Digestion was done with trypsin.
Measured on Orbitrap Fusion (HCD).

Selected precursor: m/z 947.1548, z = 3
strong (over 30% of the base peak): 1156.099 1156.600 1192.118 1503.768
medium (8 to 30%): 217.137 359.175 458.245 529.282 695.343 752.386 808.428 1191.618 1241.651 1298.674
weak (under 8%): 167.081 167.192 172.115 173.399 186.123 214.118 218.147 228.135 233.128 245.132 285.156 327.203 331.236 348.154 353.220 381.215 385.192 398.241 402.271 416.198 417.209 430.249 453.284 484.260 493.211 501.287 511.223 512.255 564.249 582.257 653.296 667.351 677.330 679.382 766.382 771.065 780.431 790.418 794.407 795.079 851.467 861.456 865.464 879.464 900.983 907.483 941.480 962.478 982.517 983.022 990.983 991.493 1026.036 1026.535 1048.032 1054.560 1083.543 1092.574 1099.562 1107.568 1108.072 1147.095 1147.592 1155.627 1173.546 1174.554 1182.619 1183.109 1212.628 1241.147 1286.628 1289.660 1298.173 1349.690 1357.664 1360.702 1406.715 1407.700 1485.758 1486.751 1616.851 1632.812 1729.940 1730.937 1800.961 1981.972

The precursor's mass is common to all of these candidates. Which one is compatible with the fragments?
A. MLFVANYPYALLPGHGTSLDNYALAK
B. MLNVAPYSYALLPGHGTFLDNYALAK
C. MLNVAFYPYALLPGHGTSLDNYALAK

Candidate B, MLNVAPYSYALLPGHGTFLDNYALAK. Per candidate, the matched b and y ions number 9 for A, 28 for B and 15 for C.

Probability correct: 99%
Annotated peaks:
218.147	y2+
331.236	y3+
402.271	y4+
679.382	y6+
794.407	y7+
907.483	y8+
1054.560	y9+
1212.628	y11+
1349.690	y12+
1406.715	y13+
1503.768	y14+
752.386	y14++
1616.851	y15+
1729.940	y16+
865.464	y16++
1800.961	y17+
900.983	y17++
982.517	y18++
1026.036	y19++
1107.568	y20++
1156.099	y21++
1191.618	y22++
1241.147	y23++
1298.173	y24++
245.132	b2+
359.175	b3+
458.245	b4+
529.282	b5+
695.343	y13-NH3++
1485.758	y14-H2O+
1486.751	y14-NH3+
1147.095	y21-H2O++
1147.592	y21-NH3++
1182.619	y22-H2O++
1183.109	y22-NH3++
1289.660	y24-NH3++
512.255	b5-NH3+
217.137	a2+
430.249	a4+
501.287	a5+
941.480	p-NH3+++
186.123	NV-CO internal
214.118	NV internal
228.135	LN internal
285.156	NVA internal
327.203	LNV internal
348.154	PYS internal
398.241	LNVA internal
511.223	PYSY internal
582.257	PYSYA internal
983.022	y18++ isotope
1026.535	y19++ isotope
1108.072	y20++ isotope
1156.600	y21++ isotope
1192.118	y22++ isotope
1241.651	y23++ isotope
1298.674	y24++ isotope
1730.937	y16+ isotope